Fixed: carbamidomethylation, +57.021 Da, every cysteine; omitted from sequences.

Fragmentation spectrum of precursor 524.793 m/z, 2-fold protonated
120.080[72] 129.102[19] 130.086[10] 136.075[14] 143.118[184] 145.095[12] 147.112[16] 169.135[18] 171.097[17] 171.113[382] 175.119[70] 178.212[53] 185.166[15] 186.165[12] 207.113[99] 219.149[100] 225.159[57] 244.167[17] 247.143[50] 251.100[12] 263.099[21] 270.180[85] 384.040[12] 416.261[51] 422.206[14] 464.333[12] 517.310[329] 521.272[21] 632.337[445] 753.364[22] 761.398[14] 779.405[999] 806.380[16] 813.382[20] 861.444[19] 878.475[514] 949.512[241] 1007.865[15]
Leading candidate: VAVFDTGLAR
Confidence in the match: 99%
Chemical formula: C47H77N13O14
Theoretical neutral mass: 1047.5713 Da
Matched intensity: 87%
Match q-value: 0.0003
Precursor neutral mass: 1047.571 Da
Residues the ladder does not order: G7-A9
Peak annotations: imm F 120.080; a2 143.118; b2 171.113; y1 175.119; VF-CO internal 219.149; VF internal 247.143; b3 270.180; y4 416.261; y5 517.310; y6 632.337; y7-H2O 761.398; y7 779.405; y8-NH3 861.444; y8 878.475; y9 949.512

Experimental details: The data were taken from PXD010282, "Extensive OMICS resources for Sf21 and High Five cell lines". The study's record names Spodoptera frugiperda and Trichoplusia ni. Conditions of this sample: strain: High Five; material: cells; extract: tryptic peptides, high pH reversed-phase prefractionated; method: MaxQuant Andromeda peak list, HCD FTMS. The protein sample was treated with trypsin for digestion. Charge deconvolution was applied to those fragments whose charge was readable.